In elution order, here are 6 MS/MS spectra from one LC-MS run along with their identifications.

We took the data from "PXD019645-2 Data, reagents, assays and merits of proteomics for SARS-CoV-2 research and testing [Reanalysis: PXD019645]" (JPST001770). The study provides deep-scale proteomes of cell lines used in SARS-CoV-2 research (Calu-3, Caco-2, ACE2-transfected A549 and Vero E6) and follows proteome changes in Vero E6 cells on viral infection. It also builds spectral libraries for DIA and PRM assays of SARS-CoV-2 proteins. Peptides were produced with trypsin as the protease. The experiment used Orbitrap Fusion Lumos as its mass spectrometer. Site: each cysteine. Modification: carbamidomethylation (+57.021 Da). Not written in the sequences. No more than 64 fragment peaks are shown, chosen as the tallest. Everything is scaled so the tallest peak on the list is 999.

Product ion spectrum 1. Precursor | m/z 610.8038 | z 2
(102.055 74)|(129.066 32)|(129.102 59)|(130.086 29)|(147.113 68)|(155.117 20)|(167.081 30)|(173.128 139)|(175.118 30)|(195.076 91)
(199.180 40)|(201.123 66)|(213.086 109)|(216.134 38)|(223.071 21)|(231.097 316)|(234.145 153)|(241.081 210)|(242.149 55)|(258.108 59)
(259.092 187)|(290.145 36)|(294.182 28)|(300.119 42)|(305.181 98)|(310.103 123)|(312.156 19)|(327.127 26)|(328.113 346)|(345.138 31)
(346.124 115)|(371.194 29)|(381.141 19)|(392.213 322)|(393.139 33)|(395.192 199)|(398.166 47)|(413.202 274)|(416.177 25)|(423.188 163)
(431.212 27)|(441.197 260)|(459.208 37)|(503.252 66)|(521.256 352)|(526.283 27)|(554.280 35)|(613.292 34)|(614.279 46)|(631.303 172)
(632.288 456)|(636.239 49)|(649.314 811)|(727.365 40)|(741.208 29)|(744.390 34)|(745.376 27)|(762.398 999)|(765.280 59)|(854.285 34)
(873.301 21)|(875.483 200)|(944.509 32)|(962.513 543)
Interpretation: EESLIQESASK 99%
Calculated mass: 1219.5932 Da | Matched intensity: 79%
What each peak is: 102.06 a1, 129.10 y1-H2O, 130.09 y1-NH3, 147.11 y1, 173.13 internal SL-CO, 201.12 internal SL, 216.13 y2-H2O, 231.10 a2, 234.15 y2, 241.08 b2-H2O, 242.15 internal IQ, 258.11 internal QE, 259.09 b2, 305.18 y3, 327.13 internal QES-H2O, 328.11 b3-H2O, 345.14 internal QES, 346.12 b3, 371.19 internal IQE, 392.21 y4, 416.18 internal QESA, 431.21 a4, 441.20 b4-H2O, 459.21 b4, 521.26 y5, 554.28 b5-H2O, 631.30 y6-H2O, 632.29 y6-NH3, 649.31 y6, 744.39 y7-H2O, 745.38 y7-NH3, 762.40 y7, 875.48 y8, 944.51 y9-H2O, 962.51 y9

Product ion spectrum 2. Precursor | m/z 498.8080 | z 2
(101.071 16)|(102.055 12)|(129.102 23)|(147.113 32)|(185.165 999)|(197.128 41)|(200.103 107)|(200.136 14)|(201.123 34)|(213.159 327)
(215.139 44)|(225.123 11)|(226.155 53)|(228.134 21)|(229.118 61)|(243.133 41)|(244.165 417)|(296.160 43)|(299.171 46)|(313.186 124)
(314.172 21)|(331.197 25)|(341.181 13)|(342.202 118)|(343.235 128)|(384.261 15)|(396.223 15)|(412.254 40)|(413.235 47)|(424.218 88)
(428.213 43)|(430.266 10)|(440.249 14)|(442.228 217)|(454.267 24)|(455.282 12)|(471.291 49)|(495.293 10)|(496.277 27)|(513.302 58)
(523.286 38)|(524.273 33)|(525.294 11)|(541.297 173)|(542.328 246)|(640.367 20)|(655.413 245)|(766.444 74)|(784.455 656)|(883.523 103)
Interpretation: LVEIAQVPK 99%
Calculated mass: 995.6015 Da | Matched intensity: 88%
What each peak is: 101.07 imm(Q), 102.06 imm(E), 129.10 y1-H2O, 147.11 y1, 185.17 a2, 197.13 internal VP, 200.10 internal AQ, 201.12 internal VE-CO, 213.16 b2, 215.14 internal EI-CO, 225.12 internal EI-H2O, 226.16 y2-H2O, 228.13 internal QV, 229.12 internal VE, 243.13 internal EI, 244.17 y2, 296.16 internal EIA-H2O, 299.17 internal AQV, 313.19 internal IAQ, 314.17 internal EIA, 342.20 b3, 343.24 y3, 396.22 internal AQVP, 412.25 internal IAQV, 413.24 internal VEIA, 442.23 internal EIAQ, 454.27 y4-NH3, 455.28 b4, 471.29 y4, 542.33 y5, 655.41 y6, 766.44 y7-H2O, 784.46 y7, 883.52 y8

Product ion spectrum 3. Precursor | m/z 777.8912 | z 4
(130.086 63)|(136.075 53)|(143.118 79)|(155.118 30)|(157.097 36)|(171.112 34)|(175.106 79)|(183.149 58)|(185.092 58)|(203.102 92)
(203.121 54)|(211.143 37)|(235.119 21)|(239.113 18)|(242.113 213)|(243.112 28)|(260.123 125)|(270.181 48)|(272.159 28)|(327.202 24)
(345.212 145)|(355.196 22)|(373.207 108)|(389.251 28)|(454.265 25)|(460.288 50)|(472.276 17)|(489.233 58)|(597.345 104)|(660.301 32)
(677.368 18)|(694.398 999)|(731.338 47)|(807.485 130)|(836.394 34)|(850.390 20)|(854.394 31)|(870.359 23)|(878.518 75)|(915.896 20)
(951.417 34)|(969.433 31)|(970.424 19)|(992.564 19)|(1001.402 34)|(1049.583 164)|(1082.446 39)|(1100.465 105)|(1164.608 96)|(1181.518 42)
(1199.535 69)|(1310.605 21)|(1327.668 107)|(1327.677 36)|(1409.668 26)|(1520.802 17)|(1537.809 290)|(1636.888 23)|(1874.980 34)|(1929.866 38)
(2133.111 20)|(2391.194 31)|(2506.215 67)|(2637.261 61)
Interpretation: TTGIVMDSGDGVTHTVPIYDGNALPHATLR 99%
Calculated mass: 3107.5346 Da | Matched intensity: 79%
What each peak is: 136.08 imm(Y), 143.12 internal GI-CO, 157.10 internal GV, 171.11 internal GI, 175.11 a2, 183.15 internal PI-CO, 185.09 b2-H2O, 203.10 b2, 211.14 internal PI, 235.12 internal PH, 239.11 internal TH, 242.11 b3-H2O, 260.12 b3, 270.18 internal GIV, 272.16 internal TGI, 345.21 a4, 355.20 b4-H2O, 373.21 b4, 389.25 y3, 454.27 b5-H2O, 460.29 y4, 472.28 b5, 489.23 internal PIYD, 597.35 y5, 660.30 internal PIYDGN, 677.37 y6-NH3, 694.40 y6, 807.49 y7, 878.52 y8, 992.56 y9, 1049.58 y10, 1164.61 y11, 1327.68 y12, 1537.81 y14, 1636.89 y15, 1874.98 y17, 2391.19 y23, 2506.22 y24, 2637.26 y25

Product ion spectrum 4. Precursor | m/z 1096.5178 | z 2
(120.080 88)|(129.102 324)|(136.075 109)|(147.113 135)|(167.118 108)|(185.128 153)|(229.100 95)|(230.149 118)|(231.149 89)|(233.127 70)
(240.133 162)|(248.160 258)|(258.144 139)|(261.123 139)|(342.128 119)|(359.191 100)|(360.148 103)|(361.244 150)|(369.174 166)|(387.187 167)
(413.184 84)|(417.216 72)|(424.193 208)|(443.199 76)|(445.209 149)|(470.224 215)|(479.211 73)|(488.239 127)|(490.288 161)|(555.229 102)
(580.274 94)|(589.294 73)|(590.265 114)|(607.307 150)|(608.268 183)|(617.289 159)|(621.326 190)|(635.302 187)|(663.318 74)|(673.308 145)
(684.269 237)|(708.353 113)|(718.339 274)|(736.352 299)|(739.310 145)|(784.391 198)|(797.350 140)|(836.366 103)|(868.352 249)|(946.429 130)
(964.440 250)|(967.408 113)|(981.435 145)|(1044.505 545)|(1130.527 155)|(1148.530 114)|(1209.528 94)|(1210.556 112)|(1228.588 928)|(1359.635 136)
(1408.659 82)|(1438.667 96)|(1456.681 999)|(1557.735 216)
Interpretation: KEETFTPMPSPYYMELTK 98%
Calculated mass: 2191.0217 Da | Matched intensity: 80%
What each peak is: 120.08 imm(F), 129.10 y1-H2O, 136.08 imm(Y), 147.11 y1, 229.10 internal PM, 230.15 a2, 233.13 internal PY-CO, 240.13 b2-H2O, 248.16 y2, 258.14 b2, 261.12 internal PY, 359.19 a3, 361.24 y3, 369.17 b3-H2O, 387.19 b3, 413.18 internal PMPS, 445.21 internal PSPY, 470.22 b4-H2O, 479.21 internal ETFT, 488.24 b4, 490.29 y4, 555.23 internal PYYM, 607.31 a5, 608.27 internal PSPYY, 617.29 b5-H2O, 621.33 y5, 635.30 b5, 684.27 internal PYYME, 708.35 a6, 718.34 b6-H2O, 736.35 b6, 739.31 internal PSPYYM, 784.39 y6, 797.35 internal PYYMEL, 946.43 b8-H2O, 964.44 b8, 1044.51 y8, 1130.53 b10-H2O, 1148.53 b10, 1228.59 y10, 1359.64 y11, 1408.66 b12, 1438.67 y12-H2O, 1456.68 y12, 1557.74 y13

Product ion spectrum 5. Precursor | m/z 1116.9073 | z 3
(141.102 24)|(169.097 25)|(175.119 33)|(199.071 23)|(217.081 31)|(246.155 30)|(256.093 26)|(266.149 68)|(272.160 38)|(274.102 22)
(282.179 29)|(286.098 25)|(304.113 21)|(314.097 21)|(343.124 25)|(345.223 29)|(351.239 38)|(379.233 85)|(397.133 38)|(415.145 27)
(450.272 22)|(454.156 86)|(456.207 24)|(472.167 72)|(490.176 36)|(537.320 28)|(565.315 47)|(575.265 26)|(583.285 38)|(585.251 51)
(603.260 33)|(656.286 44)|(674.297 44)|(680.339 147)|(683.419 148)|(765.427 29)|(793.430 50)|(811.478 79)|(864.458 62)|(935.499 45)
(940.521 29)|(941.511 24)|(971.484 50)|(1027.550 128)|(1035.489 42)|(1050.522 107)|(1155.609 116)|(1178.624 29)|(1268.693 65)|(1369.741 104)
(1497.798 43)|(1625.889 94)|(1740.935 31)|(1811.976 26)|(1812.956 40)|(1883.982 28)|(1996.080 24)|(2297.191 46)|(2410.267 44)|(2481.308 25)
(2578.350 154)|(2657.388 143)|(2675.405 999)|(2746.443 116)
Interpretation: ESDTGLAPPALWDLAADKQTLQSEQPLQVAR 99%
Calculated mass: 3347.6997 Da | Matched intensity: 80%
What each peak is: 141.10 internal AP-CO, 169.10 internal AP, 175.12 y1, 199.07 b2-H2O, 217.08 b2, 246.16 y2, 256.09 internal DTG-H2O, 266.15 internal APP, 272.16 internal TGL, 274.10 internal DTG, 282.18 internal LAP, 304.11 a3, 314.10 b3-H2O, 345.22 y3, 379.23 internal LAPP, 415.15 b4-H2O, 472.17 b5-H2O, 490.18 b5, 565.32 internal PPALW, 575.27 a6, 583.29 internal PALWD, 585.25 b6-H2O, 603.26 b6, 656.29 b7-H2O, 674.30 b7, 680.34 internal PPALWD, 683.42 y6, 811.48 y7, 940.52 y8, 1027.55 y9, 1155.61 y10, 1268.69 y11, 1369.74 y12, 1497.80 y13, 1625.89 y14, 1996.08 y18, 2297.19 y20, 2410.27 y21, 2481.31 y22, 2578.35 y23, 2657.39 y24-H2O, 2675.41 y24, 2746.44 y25

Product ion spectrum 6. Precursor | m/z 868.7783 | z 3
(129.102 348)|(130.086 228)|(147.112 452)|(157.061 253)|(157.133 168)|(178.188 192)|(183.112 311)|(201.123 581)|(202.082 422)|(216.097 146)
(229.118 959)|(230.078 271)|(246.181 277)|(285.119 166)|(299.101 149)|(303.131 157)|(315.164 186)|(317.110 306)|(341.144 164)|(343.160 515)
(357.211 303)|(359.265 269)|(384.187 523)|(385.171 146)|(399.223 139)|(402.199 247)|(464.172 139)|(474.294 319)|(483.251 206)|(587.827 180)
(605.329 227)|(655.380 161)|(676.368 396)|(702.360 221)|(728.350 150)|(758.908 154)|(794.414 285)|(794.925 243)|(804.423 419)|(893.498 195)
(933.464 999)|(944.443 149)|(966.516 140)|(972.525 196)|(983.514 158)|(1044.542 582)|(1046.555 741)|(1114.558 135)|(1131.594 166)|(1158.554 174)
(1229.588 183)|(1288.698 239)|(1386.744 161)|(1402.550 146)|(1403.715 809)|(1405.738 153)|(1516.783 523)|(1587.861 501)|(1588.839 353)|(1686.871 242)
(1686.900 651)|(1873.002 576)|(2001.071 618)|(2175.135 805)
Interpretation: LDNSSSGASVVAIDNKIEQAMDLVK 99%
Calculated mass: 2603.3112 Da | Matched intensity: 76%
What each peak is: 129.10 y1-H2O, 130.09 y1-NH3, 147.11 y1, 201.12 a2, 202.08 internal NS, 216.10 internal SGA, 229.12 b2, 230.08 internal DN, 246.18 y2, 303.13 internal SSGA, 315.16 a3, 317.11 internal DNS, 343.16 b3, 357.21 internal ASVV, 359.27 y3, 399.22 internal VAID, 474.29 y4, 587.83 y10(2+), 605.33 y5, 676.37 y6, 702.36 y12(2+), 758.91 y13(2+), 794.41 y14(2+), 804.42 y7, 893.50 y16(2+), 933.46 y8, 972.53 y18(2+), 1044.54 y20(2+), 1046.56 y9, 1131.59 y22(2+), 1229.59 b24(2+), 1288.70 y11, 1403.72 y12, 1516.78 y13, 1587.86 y14, 1686.90 y15, 1873.00 y17, 2001.07 y19, 2175.14 y21